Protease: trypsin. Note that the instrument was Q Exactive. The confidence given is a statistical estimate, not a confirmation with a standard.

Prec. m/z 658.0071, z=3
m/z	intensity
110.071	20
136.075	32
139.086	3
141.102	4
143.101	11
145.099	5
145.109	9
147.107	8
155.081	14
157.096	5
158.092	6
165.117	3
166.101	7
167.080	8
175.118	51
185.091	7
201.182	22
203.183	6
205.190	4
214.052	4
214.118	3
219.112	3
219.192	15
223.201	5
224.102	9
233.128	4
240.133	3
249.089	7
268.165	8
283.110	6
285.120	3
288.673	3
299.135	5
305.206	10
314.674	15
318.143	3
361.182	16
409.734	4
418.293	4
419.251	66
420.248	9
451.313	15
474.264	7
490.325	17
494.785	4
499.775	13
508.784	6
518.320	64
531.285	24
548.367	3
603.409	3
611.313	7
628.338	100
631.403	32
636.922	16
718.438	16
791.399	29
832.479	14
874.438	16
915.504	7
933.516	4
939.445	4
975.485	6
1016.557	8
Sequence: [iTRAQ8plex]-NVLSGGTTM[Oxidation]YPGIADR, probability 99%
Modified residues: an iTRAQ 8-plex tag on the N-terminus and oxidation on M9; Calculated monoisotopic mass: 1971.0038 Da; Intensity explained: 68%; Bonds covered: 12 of 15; Measured neutral mass: 1970.999 Da; Peptide ends: one end was not made by the enzyme
Matched peaks:
| m/z | ion |
|---|---|
| 136.075 | immonium Y |
| 155.081 | int PG |
| 158.092 | y1-NH3+ |
| 175.118 | y1+ |
| 249.089 | int TM[Oxidation] |
| 268.165 | int PGI |
| 314.674 | y6++ |
| 318.143 | int YPG |
| 361.182 | y3+ |
| 419.251 | b1+ |
| 474.264 | y4+ |
| 490.325 | a2+ |
| 518.320 | b2+ |
| 531.285 | y5+ |
| 603.409 | a3+ |
| 611.313 | y6-NH3+ |
| 628.338 | y6+ |
| 631.403 | b3+ |
| 718.438 | b4+ |
| 791.399 | y7+ |
| 832.479 | b6+ |
| 874.438 | y8-CH4SO+ |
| 915.504 | b7-H2O+ |
| 933.516 | b7+ |
| 975.485 | y9-CH4SO+ |
| 1016.557 | b8-H2O+ |